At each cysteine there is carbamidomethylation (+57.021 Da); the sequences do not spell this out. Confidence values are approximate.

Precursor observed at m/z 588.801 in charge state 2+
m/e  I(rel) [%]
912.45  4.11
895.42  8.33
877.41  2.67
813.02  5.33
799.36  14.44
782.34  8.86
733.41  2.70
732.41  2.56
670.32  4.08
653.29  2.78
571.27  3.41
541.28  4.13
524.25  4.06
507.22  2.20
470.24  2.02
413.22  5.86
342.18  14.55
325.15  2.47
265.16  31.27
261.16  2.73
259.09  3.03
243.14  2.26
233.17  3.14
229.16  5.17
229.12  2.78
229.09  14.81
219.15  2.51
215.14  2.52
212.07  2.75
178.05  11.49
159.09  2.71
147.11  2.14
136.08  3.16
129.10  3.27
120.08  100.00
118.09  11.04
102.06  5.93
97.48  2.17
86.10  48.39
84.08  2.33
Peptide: NNLAGAEELFV
Assignment confidence: 99%
Elemental formula: C52H81N13O18
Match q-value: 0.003
Specificity: one end was not made by the enzyme
Residues whose order the peaks leave open: none
Explained peaks:
mz,ion
118.09,y1
265.16,y2
229.09,b2
342.18,b3
413.22,b4
470.24,b5
541.28,b6
670.32,b7
799.36,b8
912.45,b9
212.07,b2-NH3
325.15,b3-NH3
524.25,b6-NH3
653.29,b7-NH3
782.34,b8-NH3
895.42,b9-NH3
215.14,int(EL-CO)
233.17,int(LF-CO)
243.14,int(EL)
259.09,int(EE)
261.16,int(LF)
86.10,imm(L/I)
102.06,imm(E)
120.08,imm(F)

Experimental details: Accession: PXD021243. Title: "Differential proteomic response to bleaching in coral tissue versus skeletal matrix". The peptides result from digestion with trypsin. These are HCD spectra acquired on Q Exactive.